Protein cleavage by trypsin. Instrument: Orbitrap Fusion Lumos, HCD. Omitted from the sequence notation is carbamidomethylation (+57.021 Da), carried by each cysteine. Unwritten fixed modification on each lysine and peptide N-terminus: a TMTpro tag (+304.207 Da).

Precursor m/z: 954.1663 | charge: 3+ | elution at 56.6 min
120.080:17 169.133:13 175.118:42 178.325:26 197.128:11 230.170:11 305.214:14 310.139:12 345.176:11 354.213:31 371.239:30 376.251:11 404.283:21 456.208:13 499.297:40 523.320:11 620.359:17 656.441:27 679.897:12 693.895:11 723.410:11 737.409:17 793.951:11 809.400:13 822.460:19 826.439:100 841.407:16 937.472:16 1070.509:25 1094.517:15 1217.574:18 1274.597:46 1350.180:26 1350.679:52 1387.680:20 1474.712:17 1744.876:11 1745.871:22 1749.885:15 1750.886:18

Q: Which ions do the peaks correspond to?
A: y1 +R at 175.118 | y3 +PV at 371.239 | y4 +Q at 499.297 | y7 +PTE at 826.439 | y9 +DE at 1070.509 | y10 +F at 1217.574 | y11 +G at 1274.597 | y12 +L at 1387.680 | y13 +S at 1474.712 | y21++ at 1094.517 | b1 +V at 404.283 | b10++ at 620.359 | b11++ +F at 693.895 | b12++ +S at 737.409 | b13++ +L at 793.951 | b14++ +G at 822.460 | y3-NH3 at 354.213 | y8-H2O at 937.472 | b3-NH3 at 656.441 | internal-PV-CO at 169.133 | internal-PV at 197.128 | internal-PTEQ at 456.208 | imm F at 120.080 | intact tag at 305.214

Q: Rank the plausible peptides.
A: {"VLRPPGGGSNFSLGFDEPTEQPVR": "99%"}